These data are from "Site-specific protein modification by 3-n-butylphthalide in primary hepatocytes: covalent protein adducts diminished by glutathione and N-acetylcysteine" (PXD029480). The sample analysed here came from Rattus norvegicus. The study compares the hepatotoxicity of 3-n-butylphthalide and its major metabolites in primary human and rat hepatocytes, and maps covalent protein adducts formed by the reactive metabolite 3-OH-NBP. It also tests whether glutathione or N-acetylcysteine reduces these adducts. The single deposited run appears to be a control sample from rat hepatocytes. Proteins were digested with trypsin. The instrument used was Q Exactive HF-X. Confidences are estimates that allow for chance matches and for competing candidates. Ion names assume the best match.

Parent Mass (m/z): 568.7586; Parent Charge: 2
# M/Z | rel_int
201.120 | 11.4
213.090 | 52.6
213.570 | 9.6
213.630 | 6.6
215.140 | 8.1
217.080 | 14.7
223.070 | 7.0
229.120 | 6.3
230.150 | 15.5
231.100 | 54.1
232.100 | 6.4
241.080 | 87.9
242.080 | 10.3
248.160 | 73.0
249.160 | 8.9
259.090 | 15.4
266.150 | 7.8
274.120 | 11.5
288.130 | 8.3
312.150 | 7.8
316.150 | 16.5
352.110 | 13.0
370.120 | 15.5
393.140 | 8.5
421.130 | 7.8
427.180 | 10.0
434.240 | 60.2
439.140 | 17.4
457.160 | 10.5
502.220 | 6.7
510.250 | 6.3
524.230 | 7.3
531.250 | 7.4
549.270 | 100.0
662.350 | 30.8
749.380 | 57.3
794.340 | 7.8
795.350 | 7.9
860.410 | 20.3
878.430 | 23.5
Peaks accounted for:
mz,ion
248.160,y2
434.240,y3
549.270,y4
662.350,y5
749.380,y6
878.430,y7
259.090,b2
230.150,y2-H2O
531.250,y4-H2O
860.410,y7-H2O
241.080,b2-H2O
370.120,b3-H2O
457.160,b4-H2O
231.100,a2
217.080,int ES
229.120,int ID
316.150,int SID
ID: EEESIDWTK (prob. 99%)
Mods: none
Formula: C49H73N11O20
Theoretical neutral mass: 1135.5033 Da
Mass error: -0.6 ppm
Explained intensity: 71%
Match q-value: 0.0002
Observed mass: 1135.503 Da